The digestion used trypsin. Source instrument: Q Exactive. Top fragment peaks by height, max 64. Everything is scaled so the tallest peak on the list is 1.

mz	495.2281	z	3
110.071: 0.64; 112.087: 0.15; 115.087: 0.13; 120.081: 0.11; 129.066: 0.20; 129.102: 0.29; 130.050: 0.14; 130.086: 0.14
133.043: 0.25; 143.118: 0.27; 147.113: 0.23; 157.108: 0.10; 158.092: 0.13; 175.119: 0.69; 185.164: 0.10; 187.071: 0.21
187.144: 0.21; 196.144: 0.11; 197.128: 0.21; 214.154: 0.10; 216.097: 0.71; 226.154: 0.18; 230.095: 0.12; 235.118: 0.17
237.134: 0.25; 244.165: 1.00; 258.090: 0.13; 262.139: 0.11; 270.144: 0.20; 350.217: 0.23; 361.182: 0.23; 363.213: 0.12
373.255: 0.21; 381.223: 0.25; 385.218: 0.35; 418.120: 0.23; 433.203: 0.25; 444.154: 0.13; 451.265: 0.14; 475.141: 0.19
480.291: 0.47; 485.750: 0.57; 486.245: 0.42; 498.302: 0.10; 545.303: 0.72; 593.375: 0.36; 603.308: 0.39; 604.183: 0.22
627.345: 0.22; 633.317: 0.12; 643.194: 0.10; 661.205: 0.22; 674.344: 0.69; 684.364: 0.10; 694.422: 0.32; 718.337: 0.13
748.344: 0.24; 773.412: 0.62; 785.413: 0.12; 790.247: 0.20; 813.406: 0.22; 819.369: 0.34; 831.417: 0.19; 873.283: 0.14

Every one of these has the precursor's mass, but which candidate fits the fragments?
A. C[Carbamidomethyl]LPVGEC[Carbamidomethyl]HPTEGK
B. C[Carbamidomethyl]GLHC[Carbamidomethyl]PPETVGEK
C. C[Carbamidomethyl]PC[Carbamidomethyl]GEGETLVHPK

Option: C; peptide: C[Carbamidomethyl]PC[Carbamidomethyl]GEGETLVHPK. The number of matched b and y ions is 1 for A, 1 for B and 12 for C.

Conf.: almost certain
Matched peaks: y2+ at 244.17; H immonium at 110.07; y4+ at 480.29; y5+ at 593.38; y6+ at 694.42; y1-H2O+ at 129.10; a1+ at 133.04; y3+ at 381.22; y1+ at 147.11; b3+ at 418.12; internal LVH at 350.22; b5+ at 604.18; b6+ at 661.21; b7+ at 790.25; b4+ at 475.14; y2-H2O+ at 226.15; b8-H2O+ at 873.28; y1-NH3+ at 130.09; internal TLVH at 451.27; b2+ at 258.09; internal PC[Carbamidomethyl]GE at 444.15; y3-H2O+ at 363.21; a2+ at 230.10; b6-H2O+ at 643.19
Likely co-fragmented peptide: RLDLEGER (2+), giving y1+ at 175.12; y3+ at 361.18; b3+ at 385.22; b4+ at 498.30; y5+ at 603.31; b5+ at 627.35; b6+ at 684.36; y6+ at 718.34; b7+ at 813.41; y7+ at 831.42